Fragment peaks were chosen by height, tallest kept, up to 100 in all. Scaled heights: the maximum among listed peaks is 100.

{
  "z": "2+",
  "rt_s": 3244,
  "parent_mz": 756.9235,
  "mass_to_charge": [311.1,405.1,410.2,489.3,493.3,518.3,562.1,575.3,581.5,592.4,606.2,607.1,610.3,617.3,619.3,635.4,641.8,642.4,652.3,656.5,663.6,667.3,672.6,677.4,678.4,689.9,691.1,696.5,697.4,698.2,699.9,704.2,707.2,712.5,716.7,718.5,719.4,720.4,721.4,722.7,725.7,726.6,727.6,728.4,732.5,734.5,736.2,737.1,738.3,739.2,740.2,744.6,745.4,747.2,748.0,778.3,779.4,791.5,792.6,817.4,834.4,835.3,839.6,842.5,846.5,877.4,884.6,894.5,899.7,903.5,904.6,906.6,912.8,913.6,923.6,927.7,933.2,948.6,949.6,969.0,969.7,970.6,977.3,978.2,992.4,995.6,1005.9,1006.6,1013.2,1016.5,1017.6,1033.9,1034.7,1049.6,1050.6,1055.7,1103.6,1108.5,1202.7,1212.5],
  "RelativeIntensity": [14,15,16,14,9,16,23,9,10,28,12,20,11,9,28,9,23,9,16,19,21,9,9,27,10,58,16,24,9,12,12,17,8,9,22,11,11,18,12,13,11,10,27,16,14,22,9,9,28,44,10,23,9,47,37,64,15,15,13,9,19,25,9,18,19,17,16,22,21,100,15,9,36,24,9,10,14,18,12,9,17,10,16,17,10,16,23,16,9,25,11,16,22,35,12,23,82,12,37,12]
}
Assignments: 311.1 b3 | 410.2 b4 | 518.3 y6 | 592.4 b6-H2O | 610.3 b6 | 619.3 y7 | 667.3 b7 | 732.5 y8 | 846.5 y9 | 894.5 b9 | 903.5 y10 | 904.6 y10 isotope | 995.6 b10 | 1103.6 y12 | 1202.7 y13
Hits:
- NPVVSIGNITLGGSGK, probability 0.99
Mods: none | Explained intensity: 22% | Bond coverage: 7 of 15 | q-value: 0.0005 | Observed mass: 1511.832 Da | Order not fixed by the main ion series: N1-V3, S5-I6, L11-K16

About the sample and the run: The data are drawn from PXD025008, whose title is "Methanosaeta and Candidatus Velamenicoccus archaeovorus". The sample: run type: fraction series; organism: Methanosaeta and Candidatus Velamenicoccus archaeovorus (enrichment culture); material: cells; medium: methanogenic medium with limonene as carbon source; fraction: gel slice 10. Digestion of the proteins employed trypsin. Fragmentation was carried out by CID, with LTQ Orbitrap Velos as the instrument. The fragment scans are low resolution (about ±0.5 m/z).